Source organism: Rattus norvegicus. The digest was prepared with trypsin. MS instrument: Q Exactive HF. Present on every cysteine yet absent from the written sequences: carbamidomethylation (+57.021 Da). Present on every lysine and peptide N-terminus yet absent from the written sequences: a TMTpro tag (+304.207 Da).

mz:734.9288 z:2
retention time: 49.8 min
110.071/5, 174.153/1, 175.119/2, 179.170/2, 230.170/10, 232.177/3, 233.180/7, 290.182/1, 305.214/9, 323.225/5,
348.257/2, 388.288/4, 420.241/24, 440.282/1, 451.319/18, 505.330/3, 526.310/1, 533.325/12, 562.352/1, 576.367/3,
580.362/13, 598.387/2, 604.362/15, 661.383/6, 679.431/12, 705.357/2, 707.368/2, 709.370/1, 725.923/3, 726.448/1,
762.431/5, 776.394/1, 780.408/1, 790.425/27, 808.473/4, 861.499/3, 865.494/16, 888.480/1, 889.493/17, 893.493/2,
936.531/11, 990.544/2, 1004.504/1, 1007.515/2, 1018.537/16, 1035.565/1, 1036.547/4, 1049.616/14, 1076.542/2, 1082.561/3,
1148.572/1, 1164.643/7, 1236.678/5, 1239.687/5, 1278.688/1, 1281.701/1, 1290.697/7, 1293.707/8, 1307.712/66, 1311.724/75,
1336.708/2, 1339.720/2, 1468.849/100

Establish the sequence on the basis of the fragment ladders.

Converting the precursor at m/z 734.9288 (2+) to neutral mass gives 1467.843 Da.

y ladder from the C-terminus, baseline water + proton = 19.018:
y1 451.319: +432.301 = K(+304.21)
y2 580.362: +129.043 = E
y3 679.431: +99.069 = V
y4 808.473: +129.042 = E
y5 865.494: +57.021 = G
y6 936.531: +71.037 = A
y7 1049.616: +113.085 = L/I
Spacing between the final y ion and MH+: 419.23 = D with the terminal +304.21

b series (read from the N-terminus; start 1.007, a proton):
b1 420.241: +419.234 = D with the terminal +304.21
b2 533.325: +113.084 = L/I
b3 604.362: +71.037 = A
b4 661.383: +57.021 = G
b5 790.425: +129.042 = E
b6 889.493: +99.068 = V
b7 1018.537: +129.044 = E
MH+ less water exceeds the last b ion by 432.30, corresponding to K(+304.21)

DLAGEVEK, calculated mass 1467.843 Da, is the peptide that was matched. Note that the steps do not separate L from I.

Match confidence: high
Matched peaks: 1468.849 -> precursor | 790.425 -> b5 | 420.241 -> b1 | 451.319 -> y1 | 889.493 -> b6 | 1018.537 -> b7 | 865.494 -> y5 | 604.362 -> b3 | 1049.616 -> y7 | 580.362 -> y2 | 679.431 -> y3 | 533.325 -> b2 | 936.531 -> y6 | 305.214 -> intact tag | 661.383 -> b4 | 762.431 -> a5 | 808.473 -> y4 | 725.923 -> precursor-H2O++ | 861.499 -> a6 | 505.330 -> a2 | 576.367 -> a3 | 990.544 -> a7 | 562.352 -> y2-H2O